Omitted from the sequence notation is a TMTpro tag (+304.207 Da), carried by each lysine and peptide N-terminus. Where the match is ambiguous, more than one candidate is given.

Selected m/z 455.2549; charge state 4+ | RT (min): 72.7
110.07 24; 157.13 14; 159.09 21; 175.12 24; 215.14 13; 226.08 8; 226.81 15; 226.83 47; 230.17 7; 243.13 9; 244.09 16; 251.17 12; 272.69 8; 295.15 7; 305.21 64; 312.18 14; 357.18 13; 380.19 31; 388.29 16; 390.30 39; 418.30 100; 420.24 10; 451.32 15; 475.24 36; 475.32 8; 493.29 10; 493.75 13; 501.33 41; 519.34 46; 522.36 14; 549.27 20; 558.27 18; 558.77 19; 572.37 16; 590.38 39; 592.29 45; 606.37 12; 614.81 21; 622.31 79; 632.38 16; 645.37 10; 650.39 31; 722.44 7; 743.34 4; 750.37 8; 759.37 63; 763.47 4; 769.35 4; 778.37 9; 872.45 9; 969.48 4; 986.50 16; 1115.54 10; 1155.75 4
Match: LTALENLHFYHR
Est. probability: 99%
Molecular formula: C78[13C]7H129N21[15N]2O21
Theoretical neutral mass: 1816.9909 Da
Precursor error: -0.2 ppm
Explained intensity: 69%
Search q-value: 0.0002
Observed mass: 1816.990 Da
Peaks accounted for:
y1+ 175.12
y2+ 312.18
y3+ 475.24
y4+ 622.31
y5+ 759.37
y5++ 380.19
y6+ 872.45
y7+ 986.50
y7++ 493.75
y8+ 1115.54
y8++ 558.27
y9++ 614.81
b1+ 418.30
b2+ 519.34
b3+ 590.38
y2-NH3+ 295.15
y8-H2O++ 549.27
b2-H2O+ 501.33
b3-H2O+ 572.37
a1+ 390.30
internal LE-CO 215.14
internal EN-H2O 226.08
internal LE 243.13
internal EN 244.09
internal LEN 357.18
Imm-H 110.07
intact tag 305.21
y8++ 13C 558.77

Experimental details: The protein sample was treated with trypsin for digestion. Instrument for these spectra: Orbitrap Fusion Lumos.